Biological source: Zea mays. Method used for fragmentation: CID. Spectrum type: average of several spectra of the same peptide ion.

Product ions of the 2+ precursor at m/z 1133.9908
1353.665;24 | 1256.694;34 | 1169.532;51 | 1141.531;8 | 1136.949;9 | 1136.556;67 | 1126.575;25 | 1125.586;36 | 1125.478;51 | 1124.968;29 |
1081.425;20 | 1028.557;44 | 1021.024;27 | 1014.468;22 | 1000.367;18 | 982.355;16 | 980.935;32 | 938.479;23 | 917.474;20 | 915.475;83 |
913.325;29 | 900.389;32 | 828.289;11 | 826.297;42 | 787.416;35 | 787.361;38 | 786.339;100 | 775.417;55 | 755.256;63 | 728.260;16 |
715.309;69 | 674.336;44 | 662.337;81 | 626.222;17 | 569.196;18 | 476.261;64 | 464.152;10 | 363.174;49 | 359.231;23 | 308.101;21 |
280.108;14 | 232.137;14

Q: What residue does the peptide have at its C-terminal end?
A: Arginine, symbol R.

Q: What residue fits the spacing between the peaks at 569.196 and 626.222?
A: They sit 57.026 apart, and that matches glycine (G) (residue mass 57.021).

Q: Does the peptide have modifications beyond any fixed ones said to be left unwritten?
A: Yes, record carbamidomethylation on C1.

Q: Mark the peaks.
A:
232.137	y2 +GR
363.174	y3 +M
476.261	y4 +L
662.337	y5 +W
775.417	y6 +L
938.479	y7 +Y
308.101	b2 +C[Carbamidomethyl]F
569.196	b5 +SSS
626.222	b6 +G
755.256	b7 +E
826.297	b8 +A
913.325	b9 +S
1000.367	b10 +S
464.152	b4-H2O
982.355	b10-H2O
1081.425	b11-H2O
280.108	a2
1124.968	parent-H2O++
1125.478	parent-NH3++

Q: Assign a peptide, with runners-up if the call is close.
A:
* C[Carbamidomethyl]FSSSGEASSVDDYLWLMGR (99%)

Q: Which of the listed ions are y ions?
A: y2, y3, y4, y5, y6 and y7.

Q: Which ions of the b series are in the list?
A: b2, b5, b6, b7, b8, b9 and b10.